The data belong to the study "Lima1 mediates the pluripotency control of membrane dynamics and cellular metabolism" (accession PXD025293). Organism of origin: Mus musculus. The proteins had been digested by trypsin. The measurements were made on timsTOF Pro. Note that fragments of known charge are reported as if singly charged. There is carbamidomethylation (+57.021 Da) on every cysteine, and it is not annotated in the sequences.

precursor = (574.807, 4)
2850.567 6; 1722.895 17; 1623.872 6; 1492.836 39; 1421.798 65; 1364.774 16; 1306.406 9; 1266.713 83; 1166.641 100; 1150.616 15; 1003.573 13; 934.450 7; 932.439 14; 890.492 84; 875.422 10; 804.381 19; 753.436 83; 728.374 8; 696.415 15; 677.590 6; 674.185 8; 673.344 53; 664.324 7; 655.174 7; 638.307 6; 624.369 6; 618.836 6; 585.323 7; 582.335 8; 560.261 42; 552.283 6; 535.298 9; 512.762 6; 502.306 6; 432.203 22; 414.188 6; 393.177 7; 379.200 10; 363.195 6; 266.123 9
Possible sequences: {"FFHQLMAGVVYLHGIGITHR": "very high"}
Modifications: none
Bonds covered: 11 of 19
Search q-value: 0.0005
Protein match: Serine/threonine-protein kinase Chk1 (Chek1, O35280)
Residues: 110-129
Measured neutral mass: 2295.199 Da
Fragment ions:
2850.567 6 (?); 1722.895 17 (?); 1623.872 6 (y15); 1492.836 39 (y14); 1421.798 65 (y13); 1364.774 16 (y12); 1306.406 9 (?); 1266.713 83 (?); 1166.641 100 (y10); 1150.616 15 (?); 1003.573 13 (y9); 934.450 7 (?); 932.439 14 (b8); 890.492 84 (y8); 875.422 10 (b7); 804.381 19 (b6); 753.436 83 (y7); 728.374 8 (?); 696.415 15 (y6); 677.590 6 (?); 674.185 8 (?); 673.344 53 (b5); 664.324 7 (?); 655.174 7 (?); 638.307 6 (?); 624.369 6 (?); 618.836 6 (?); 585.323 7 (?); 582.335 8 (?); 560.261 42 (b4); 552.283 6 (?); 535.298 9 (?); 512.762 6 (?); 502.306 6 (?); 432.203 22 (b3); 414.188 6 (b3-H2O); 393.177 7 (?); 379.200 10 (?); 363.195 6 (?); 266.123 9 (int HQ)